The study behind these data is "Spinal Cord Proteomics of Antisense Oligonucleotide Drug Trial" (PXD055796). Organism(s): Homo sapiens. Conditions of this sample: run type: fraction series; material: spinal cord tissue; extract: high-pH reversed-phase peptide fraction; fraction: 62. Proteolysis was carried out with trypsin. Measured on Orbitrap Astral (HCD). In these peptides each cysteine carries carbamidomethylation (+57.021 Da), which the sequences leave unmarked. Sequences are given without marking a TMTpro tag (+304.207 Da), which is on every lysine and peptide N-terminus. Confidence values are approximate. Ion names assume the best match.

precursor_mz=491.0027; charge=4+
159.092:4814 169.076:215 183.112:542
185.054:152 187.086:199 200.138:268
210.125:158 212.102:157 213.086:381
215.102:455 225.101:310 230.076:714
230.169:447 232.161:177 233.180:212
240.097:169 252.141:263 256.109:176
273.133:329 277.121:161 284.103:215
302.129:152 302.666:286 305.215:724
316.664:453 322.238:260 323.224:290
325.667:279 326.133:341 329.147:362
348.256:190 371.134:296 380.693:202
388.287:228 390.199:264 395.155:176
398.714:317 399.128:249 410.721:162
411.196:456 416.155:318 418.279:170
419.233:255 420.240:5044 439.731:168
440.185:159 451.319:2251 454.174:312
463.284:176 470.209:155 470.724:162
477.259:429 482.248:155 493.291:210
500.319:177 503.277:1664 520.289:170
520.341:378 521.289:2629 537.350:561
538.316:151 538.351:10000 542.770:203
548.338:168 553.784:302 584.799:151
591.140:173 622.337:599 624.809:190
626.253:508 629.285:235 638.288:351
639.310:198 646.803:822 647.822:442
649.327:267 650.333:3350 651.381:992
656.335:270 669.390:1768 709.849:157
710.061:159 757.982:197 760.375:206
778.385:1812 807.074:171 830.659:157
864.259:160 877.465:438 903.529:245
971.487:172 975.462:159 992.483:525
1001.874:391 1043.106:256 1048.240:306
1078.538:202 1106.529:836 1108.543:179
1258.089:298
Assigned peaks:
451.319 → y1
538.351 → y2
669.390 → y3
542.770 → y6 2+
656.335 → y8 2+
420.240 → b1
521.289 → b2
650.333 → b3
778.385 → b4
877.465 → b5
992.483 → b6
1106.529 → b7
520.341 → y2-H2O
651.381 → y3-H2O
419.233 → y4-H2O 2+
647.822 → y8-NH3 2+
503.277 → b2-H2O
760.375 → b4-H2O
975.462 → b6-NH3
493.291 → a2
622.337 → a3
1078.538 → a7
215.102 → VD internal
230.076 → DN internal
329.147 → VDN internal
416.155 → DNW internal
159.092 → Imm-W
305.215 → whole tag
Peptide call: DTEQVDNWMSK (99%)
Modified residues: only the fixed ones; Share of listed intensity explained: 69%; Backbone bonds with an ion: 10 of 10; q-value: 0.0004; Protein match: Spectrin alpha chain, non-erythrocytic 1 (SPTAN1, Q13813); Organism: Homo sapiens; Measured neutral mass: 1959.982 Da